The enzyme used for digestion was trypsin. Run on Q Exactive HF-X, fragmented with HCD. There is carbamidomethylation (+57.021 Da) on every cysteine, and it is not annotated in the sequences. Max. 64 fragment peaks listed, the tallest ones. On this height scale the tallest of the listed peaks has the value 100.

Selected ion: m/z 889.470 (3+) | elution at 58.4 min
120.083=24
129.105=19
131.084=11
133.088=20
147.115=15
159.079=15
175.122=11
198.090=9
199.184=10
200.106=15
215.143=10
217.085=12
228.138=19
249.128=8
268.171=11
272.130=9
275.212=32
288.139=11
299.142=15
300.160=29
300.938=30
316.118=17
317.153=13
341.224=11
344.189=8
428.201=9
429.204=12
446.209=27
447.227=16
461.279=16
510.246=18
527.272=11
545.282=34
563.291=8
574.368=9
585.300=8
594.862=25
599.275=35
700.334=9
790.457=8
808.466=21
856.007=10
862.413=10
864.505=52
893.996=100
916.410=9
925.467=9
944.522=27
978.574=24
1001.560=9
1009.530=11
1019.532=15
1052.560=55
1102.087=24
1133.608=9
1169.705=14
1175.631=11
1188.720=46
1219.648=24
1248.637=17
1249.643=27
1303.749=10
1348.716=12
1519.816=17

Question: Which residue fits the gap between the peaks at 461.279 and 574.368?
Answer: Between the peaks lies a gap of 113.089, matching leucine or isoleucine (L/I), for which the residue mass is 113.084.

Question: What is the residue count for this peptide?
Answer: It contains 26 residues.

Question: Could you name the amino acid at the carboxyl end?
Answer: The residue is lysine (K).

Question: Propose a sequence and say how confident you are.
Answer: GTGTFVSETPGISEDPLGLSFIADKK
Reliability: 99%
Close rivals: none in contention

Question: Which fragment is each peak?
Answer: 120.083 -> imm(F), 129.105 -> y(1)-H2O, 131.084 -> a(2), 147.115 -> y(1), 159.079 -> b(2), 198.090 -> b(3)-H2O, 217.085 -> internal SE, 249.128 -> internal TF, 268.171 -> internal PGI, 275.212 -> y(2), 299.142 -> b(4)-H2O, 300.160 -> internal IAD, 317.153 -> b(4), 446.209 -> b(5)-H2O, 447.227 -> internal FIAD, 461.279 -> y(4), 545.282 -> b(6)-H2O, 563.291 -> b(6), 574.368 -> y(5), 594.862 -> y(11)++, 599.275 -> internal PGISED, 790.457 -> y(7)-H2O, 808.466 -> y(7), 862.413 -> b(9)-H2O, 893.996 -> y(17)++, 944.522 -> y(18)++, 978.574 -> y(9), 1052.560 -> y(20)++, 1102.087 -> y(21)++, 1175.631 -> y(22)++, 1188.720 -> y(11), 1303.749 -> y(12), 1519.816 -> y(14)

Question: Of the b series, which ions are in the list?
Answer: b2, b4 and b6.